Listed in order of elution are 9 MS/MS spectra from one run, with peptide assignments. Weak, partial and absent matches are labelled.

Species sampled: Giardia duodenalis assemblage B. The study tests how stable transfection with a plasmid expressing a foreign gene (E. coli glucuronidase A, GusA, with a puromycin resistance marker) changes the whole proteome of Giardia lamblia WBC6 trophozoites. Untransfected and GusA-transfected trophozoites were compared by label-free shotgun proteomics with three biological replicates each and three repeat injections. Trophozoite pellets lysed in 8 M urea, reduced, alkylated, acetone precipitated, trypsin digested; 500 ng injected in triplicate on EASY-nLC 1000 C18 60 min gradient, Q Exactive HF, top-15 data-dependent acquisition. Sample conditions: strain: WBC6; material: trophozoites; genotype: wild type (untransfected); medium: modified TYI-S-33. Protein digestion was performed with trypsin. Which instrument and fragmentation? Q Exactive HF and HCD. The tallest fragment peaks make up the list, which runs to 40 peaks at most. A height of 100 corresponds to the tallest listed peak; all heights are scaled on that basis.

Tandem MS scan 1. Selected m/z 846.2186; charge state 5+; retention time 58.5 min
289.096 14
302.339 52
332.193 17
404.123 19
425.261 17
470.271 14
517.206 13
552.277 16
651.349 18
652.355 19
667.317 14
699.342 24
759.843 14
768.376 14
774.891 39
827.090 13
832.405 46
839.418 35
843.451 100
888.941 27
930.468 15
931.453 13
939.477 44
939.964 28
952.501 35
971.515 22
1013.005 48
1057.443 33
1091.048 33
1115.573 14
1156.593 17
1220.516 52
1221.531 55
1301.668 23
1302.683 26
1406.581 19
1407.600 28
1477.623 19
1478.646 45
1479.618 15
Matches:
1) LAGKEPDQLYC(+57.02)QDLLDSVGVFTLDGGMFGQKPGTYHLR picked at isotope +1 (90%)
Monoisotopic mass: 4225.0613 Da
Intensity explained: 48%
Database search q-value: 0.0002
What each peak is:
289.096 14 internal C(+57.02)Q
302.339 52 unknown
332.193 17 unknown
404.123 19 internal C(+57.02)QD
425.261 17 y3
470.271 14 unknown
517.206 13 internal C(+57.02)QDL
552.277 16 unknown
651.349 18 unknown
652.355 19 y11++
667.317 14 unknown
699.342 24 unknown
759.843 14 b13++
768.376 14 unknown
774.891 39 y14++
827.090 13 unknown
832.405 46 y15++
839.418 35 b8
843.451 100 y7
888.941 27 y16++
930.468 15 y17-H2O++
931.453 13 unknown
939.477 44 y17++
939.964 28 unknown
952.501 35 b9
971.515 22 unknown
1013.005 48 y18++
1057.443 33 unknown
1091.048 33 y20++
1115.573 14 b10
1156.593 17 unknown
1220.516 52 unknown
1221.531 55 unknown
1301.668 23 unknown
1302.683 26 unknown
1406.581 19 unknown
1407.600 28 unknown
1477.623 19 unknown
1478.646 45 unknown
1479.618 15 unknown

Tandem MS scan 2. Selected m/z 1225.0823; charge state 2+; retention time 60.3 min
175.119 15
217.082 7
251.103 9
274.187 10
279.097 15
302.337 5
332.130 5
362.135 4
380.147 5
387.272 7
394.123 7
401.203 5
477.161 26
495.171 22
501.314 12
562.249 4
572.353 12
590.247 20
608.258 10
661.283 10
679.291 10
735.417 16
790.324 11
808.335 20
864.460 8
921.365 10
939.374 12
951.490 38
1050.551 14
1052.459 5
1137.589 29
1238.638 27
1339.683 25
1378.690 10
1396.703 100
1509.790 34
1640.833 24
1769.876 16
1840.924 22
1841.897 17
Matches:
1) DYDTIAEMLGTTSVSEYANIVR picked at isotope +1 (99%)
Monoisotopic mass: 2447.1526 Da
Intensity explained: 96%
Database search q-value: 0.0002
What each peak is:
175.119 15 y1
217.082 7 internal DT
251.103 9 a2
274.187 10 y2
279.097 15 b2
302.337 5 unknown
332.130 5 internal AEM
362.135 4 internal YDT-H2O
380.147 5 internal YDT
387.272 7 y3
394.123 7 b3
401.203 5 internal DTIA
477.161 26 b4-H2O
495.171 22 b4
501.314 12 y4
562.249 4 unknown
572.353 12 y5
590.247 20 b5-H2O
608.258 10 b5
661.283 10 b6-H2O
679.291 10 b6
735.417 16 y6
790.324 11 b7-H2O
808.335 20 b7
864.460 8 y7
921.365 10 b8-H2O
939.374 12 b8
951.490 38 y8
1050.551 14 y9
1052.459 5 b9
1137.589 29 y10
1238.638 27 y11
1339.683 25 y12
1378.690 10 y13-H2O
1396.703 100 y13
1509.790 34 y14
1640.833 24 y15
1769.876 16 y16
1840.924 22 y17
1841.897 17 unknown

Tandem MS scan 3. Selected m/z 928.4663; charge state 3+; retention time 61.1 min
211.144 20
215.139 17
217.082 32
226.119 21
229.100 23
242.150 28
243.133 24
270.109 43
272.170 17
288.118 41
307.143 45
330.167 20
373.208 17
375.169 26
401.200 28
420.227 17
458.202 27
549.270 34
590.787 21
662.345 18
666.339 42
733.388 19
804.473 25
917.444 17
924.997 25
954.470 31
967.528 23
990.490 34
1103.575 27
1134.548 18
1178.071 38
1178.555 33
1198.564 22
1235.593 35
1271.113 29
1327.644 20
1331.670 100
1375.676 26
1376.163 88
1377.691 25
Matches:
1) IASQIEM(+15.99)SGPTTFAPMIEQAIEIC(+57.02)K picked at isotope +2 (80%)
2) IASQ(+0.98)IEM(+15.99)SGPTTFAPMIEQAIEIC(+57.02)K picked at isotope +1 (10%)
The extra dalton could be deamidation or an isotope peak.
What each peak is for the leading candidate:
211.144 20 unknown
215.139 17 unknown
217.082 32 unknown
226.119 21 unknown
229.100 23 unknown
242.150 28 unknown
243.133 24 unknown
270.109 43 unknown
272.170 17 unknown
288.118 41 unknown
307.143 45 y2
330.167 20 unknown
373.208 17 unknown
375.169 26 unknown
401.200 28 unknown
420.227 17 y3
458.202 27 unknown
549.270 34 y4
590.787 21 unknown
662.345 18 y5
666.339 42 y11++
733.388 19 y6
804.473 25 unknown
917.444 17 unknown
924.997 25 unknown
954.470 31 unknown
967.528 23 unknown
990.490 34 y8
1103.575 27 y9
1134.548 18 unknown
1178.071 38 unknown
1178.555 33 unknown
1198.564 22 unknown
1235.593 35 unknown
1271.113 29 unknown
1327.644 20 unknown
1331.670 100 y11
1375.676 26 unknown
1376.163 88 unknown
1377.691 25 unknown

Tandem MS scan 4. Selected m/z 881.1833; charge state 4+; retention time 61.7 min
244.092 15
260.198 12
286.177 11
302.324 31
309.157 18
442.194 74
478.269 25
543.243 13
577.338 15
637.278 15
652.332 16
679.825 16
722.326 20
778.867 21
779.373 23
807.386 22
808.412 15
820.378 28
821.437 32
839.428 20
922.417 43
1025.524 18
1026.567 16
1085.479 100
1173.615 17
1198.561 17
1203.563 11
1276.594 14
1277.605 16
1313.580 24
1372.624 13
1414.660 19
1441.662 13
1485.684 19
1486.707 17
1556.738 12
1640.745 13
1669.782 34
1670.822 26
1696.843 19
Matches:
1) AIADGDC(+57.02)DGLRELLGLPLPTQDIYDDDVSMIK picked at isotope +3 (90%)
Monoisotopic mass: 3517.6957 Da
Intensity explained: 54%
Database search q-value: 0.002
What each peak is:
244.092 15 internal ADG
260.198 12 y2
286.177 11 unknown
302.324 31 unknown
309.157 18 unknown
442.194 74 internal PTQD
478.269 25 y4
543.243 13 b6
577.338 15 y5
637.278 15 b12++
652.332 16 internal PLPTQD
679.825 16 unknown
722.326 20 unknown
778.867 21 b15++
779.373 23 b15++ 13C
807.386 22 y7
808.412 15 unknown
820.378 28 y14++
821.437 32 unknown
839.428 20 unknown
922.417 43 y8
1025.524 18 unknown
1026.567 16 unknown
1085.479 100 y9
1173.615 17 unknown
1198.561 17 y10
1203.563 11 unknown
1276.594 14 unknown
1277.605 16 unknown
1313.580 24 y11
1372.624 13 unknown
1414.660 19 unknown
1441.662 13 y12
1485.684 19 unknown
1486.707 17 unknown
1556.738 12 b15
1640.745 13 unknown
1669.782 34 unknown
1670.822 26 unknown
1696.843 19 unknown

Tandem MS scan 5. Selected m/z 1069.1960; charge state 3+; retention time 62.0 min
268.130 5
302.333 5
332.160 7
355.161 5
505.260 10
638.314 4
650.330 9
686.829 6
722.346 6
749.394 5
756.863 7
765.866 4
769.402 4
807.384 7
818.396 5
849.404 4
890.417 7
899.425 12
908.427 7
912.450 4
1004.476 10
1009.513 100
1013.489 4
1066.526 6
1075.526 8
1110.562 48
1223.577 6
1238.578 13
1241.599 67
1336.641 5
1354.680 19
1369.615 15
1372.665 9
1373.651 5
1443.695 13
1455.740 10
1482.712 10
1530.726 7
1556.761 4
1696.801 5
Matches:
1) FTTIDALNHVM(+15.99)EASTTTIMTPYVC(+57.02)TLTR picked at isotope +2 (60%)
2) FTTIDALNHVMEASTTTIM(+15.99)TPYVC(+57.02)TLTR picked at isotope +2 (30%)
Positional isomers that this scan does not fully resolve.
What each peak is for the leading candidate:
268.130 5 unknown
302.333 5 unknown
332.160 7 b3-H2O
355.161 5 unknown
505.260 10 y8++
638.314 4 unknown
650.330 9 y5
686.829 6 unknown
722.346 6 unknown
749.394 5 y6
756.863 7 unknown
765.866 4 unknown
769.402 4 unknown
807.384 7 unknown
818.396 5 unknown
849.404 4 unknown
890.417 7 unknown
899.425 12 unknown
908.427 7 unknown
912.450 4 y7
1004.476 10 unknown
1009.513 100 y8
1013.489 4 b9
1066.526 6 unknown
1075.526 8 unknown
1110.562 48 y9
1223.577 6 y10-H2O
1238.578 13 unknown
1241.599 67 y10
1336.641 5 unknown
1354.680 19 y11
1369.615 15 unknown
1372.665 9 unknown
1373.651 5 unknown
1443.695 13 unknown
1455.740 10 y12
1482.712 10 b14-CH4SO
1530.726 7 unknown
1556.761 4 y13
1696.801 5 unknown

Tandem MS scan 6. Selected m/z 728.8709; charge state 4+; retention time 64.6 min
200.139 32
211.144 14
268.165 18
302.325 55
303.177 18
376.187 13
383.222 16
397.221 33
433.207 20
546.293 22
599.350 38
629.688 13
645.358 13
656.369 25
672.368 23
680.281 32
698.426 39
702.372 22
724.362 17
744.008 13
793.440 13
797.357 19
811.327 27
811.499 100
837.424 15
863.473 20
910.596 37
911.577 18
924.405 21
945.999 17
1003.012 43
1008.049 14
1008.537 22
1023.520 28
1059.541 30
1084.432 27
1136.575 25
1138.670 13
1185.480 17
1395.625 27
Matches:
1) NLVRPPADWSPIGLPLTC(+57.02)LMNMEMR picked at isotope +1 (90%)
Monoisotopic mass: 2910.4377 Da
Intensity explained: 28%
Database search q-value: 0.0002
What each peak is:
200.139 32 a2
211.144 14 unknown
268.165 18 internal PIG
302.325 55 unknown
303.177 18 unknown
376.187 13 unknown
383.222 16 unknown
397.221 33 unknown
433.207 20 unknown
546.293 22 unknown
599.350 38 unknown
629.688 13 unknown
645.358 13 unknown
656.369 25 unknown
672.368 23 unknown
680.281 32 y5
698.426 39 unknown
702.372 22 b13++
724.362 17 precursor-NH3++++
744.008 13 unknown
793.440 13 unknown
797.357 19 unknown
811.327 27 y6
811.499 100 unknown
837.424 15 unknown
863.473 20 b8
910.596 37 unknown
911.577 18 unknown
924.405 21 y7
945.999 17 unknown
1003.012 43 unknown
1008.049 14 unknown
1008.537 22 unknown
1023.520 28 unknown
1059.541 30 unknown
1084.432 27 y8
1136.575 25 b10
1138.670 13 unknown
1185.480 17 y9
1395.625 27 y11

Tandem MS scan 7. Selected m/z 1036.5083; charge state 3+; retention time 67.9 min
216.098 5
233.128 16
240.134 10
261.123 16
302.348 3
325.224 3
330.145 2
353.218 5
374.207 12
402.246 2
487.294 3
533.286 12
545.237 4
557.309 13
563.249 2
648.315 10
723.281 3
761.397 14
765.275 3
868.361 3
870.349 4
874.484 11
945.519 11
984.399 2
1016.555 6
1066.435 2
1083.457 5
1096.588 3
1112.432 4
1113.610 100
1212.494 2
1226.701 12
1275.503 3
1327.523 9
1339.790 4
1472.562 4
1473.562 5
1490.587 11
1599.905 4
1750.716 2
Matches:
1) TNPSYC(+57.02)FNVEDYP(+15.99)YLLPAALLDMNLR picked at isotope +2 (90%)
Monoisotopic mass: 3104.4623 Da
Intensity explained: 79%
What each peak is:
216.098 5 b2
233.128 16 unknown
240.134 10 internal PAA
261.123 16 unknown
302.348 3 unknown
325.224 3 unknown
330.145 2 unknown
353.218 5 internal LPAA
374.207 12 unknown
402.246 2 y3
487.294 3 internal YLLP
533.286 12 y4
545.237 4 b5-H2O
557.309 13 y10++
563.249 2 b5
648.315 10 y5
723.281 3 b6
761.397 14 y6
765.275 3 unknown
868.361 3 unknown
870.349 4 b7
874.484 11 y7
945.519 11 y8
984.399 2 b8
1016.555 6 y9
1066.435 2 b9-NH3
1083.457 5 b9
1096.588 3 y10-NH3
1112.432 4 unknown
1113.610 100 y10
1212.494 2 b10
1226.701 12 y11
1275.503 3 unknown
1327.523 9 b11
1339.790 4 y12
1472.562 4 b12-H2O
1473.562 5 b12-NH3
1490.587 11 b12
1599.905 4 unknown
1750.716 2 unknown

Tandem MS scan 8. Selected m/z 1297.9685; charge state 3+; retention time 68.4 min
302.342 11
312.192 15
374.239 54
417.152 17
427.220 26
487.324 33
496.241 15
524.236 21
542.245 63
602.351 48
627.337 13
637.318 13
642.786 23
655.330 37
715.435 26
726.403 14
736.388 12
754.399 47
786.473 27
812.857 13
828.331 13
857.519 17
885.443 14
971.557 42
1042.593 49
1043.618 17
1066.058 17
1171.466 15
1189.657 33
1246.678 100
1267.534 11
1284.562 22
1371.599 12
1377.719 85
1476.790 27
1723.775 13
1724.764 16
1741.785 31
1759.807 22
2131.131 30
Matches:
1) C(+57.02)AGQGPEQNTQLSSTTVPLTDDLVMGFANAAIDIGGLK picked at isotope +2 (90%)
Monoisotopic mass: 3888.8874 Da
Intensity explained: 77%
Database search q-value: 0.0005
What each peak is:
302.342 11 unknown
312.192 15 internal PLT
374.239 54 y4
417.152 17 b4
427.220 26 internal PLTD
487.324 33 y5
496.241 15 unknown
524.236 21 unknown
542.245 63 internal PLTDD
602.351 48 y6
627.337 13 unknown
637.318 13 unknown
642.786 23 unknown
655.330 37 internal PLTDDL
715.435 26 y7
726.403 14 unknown
736.388 12 unknown
754.399 47 unknown
786.473 27 y8
812.857 13 unknown
828.331 13 b8
857.519 17 y9
885.443 14 unknown
971.557 42 y10
1042.593 49 y11
1043.618 17 unknown
1066.058 17 y21++
1171.466 15 unknown
1189.657 33 y12
1246.678 100 y13
1267.534 11 b12-NH3
1284.562 22 b12
1371.599 12 b13
1377.719 85 y14
1476.790 27 y15
1723.775 13 unknown
1724.764 16 unknown
1741.785 31 b17-H2O
1759.807 22 b17
2131.131 30 y21

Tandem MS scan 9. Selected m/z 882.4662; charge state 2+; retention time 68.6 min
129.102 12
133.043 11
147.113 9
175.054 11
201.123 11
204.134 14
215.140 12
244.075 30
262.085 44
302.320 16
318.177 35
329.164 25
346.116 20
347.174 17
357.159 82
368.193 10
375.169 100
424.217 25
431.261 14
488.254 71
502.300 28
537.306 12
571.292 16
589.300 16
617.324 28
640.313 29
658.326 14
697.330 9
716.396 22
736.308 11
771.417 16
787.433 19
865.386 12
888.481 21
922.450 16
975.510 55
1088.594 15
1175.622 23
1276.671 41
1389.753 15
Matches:
1) (+43.01)-MSIITSLSTAVDALNGK (85%)
Monoisotopic mass: 1762.9135 Da
Intensity explained: 79%
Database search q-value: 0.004
What each peak is:
129.102 12 y1-H2O
133.043 11 unknown
147.113 9 y1
175.054 11 b1
201.123 11 internal SI
204.134 14 y2
215.140 12 internal IT
244.075 30 b2-H2O
262.085 44 b2
302.320 16 unknown
318.177 35 y3
329.164 25 unknown
346.116 20 unknown
347.174 17 a3
357.159 82 b3-H2O
368.193 10 unknown
375.169 100 b3
424.217 25 unknown
431.261 14 y4
488.254 71 b4
502.300 28 y5
537.306 12 unknown
571.292 16 b5-H2O
589.300 16 b5
617.324 28 y6
640.313 29 unknown
658.326 14 b6-H2O
697.330 9 unknown
716.396 22 y7
736.308 11 unknown
771.417 16 unknown
787.433 19 y8
865.386 12 unknown
888.481 21 y9
922.450 16 unknown
975.510 55 y10
1088.594 15 y11
1175.622 23 y12
1276.671 41 y13
1389.753 15 y14